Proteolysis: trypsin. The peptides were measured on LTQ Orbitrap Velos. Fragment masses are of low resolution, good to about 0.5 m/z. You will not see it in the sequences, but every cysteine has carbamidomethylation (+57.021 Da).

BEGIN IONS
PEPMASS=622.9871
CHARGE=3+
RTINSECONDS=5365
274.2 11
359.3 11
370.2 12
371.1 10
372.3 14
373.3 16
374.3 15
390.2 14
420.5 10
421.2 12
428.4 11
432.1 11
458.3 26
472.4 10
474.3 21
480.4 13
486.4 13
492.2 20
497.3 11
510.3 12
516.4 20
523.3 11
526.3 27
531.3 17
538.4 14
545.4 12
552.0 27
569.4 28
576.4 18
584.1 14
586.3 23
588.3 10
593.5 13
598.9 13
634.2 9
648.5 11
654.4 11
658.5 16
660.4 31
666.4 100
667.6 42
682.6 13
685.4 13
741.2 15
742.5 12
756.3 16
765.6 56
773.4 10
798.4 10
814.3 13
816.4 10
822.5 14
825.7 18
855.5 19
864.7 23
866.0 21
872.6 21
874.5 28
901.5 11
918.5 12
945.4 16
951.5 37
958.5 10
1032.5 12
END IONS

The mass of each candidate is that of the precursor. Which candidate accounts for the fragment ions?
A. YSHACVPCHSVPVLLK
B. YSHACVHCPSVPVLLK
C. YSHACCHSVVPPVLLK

The peptide is YSHACCHSVVPPVLLK (C).

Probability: 0.99
Peak identities: y3 = 373.3 | y4 = 472.4 | y5 = 569.4 | y6 = 666.4 | y7 = 765.6 | y8 = 864.7 | y9 = 951.5 | b6^2 = 390.2 | b9^2 = 552.0 | b3-H2O = 370.2 | y6 13C = 667.6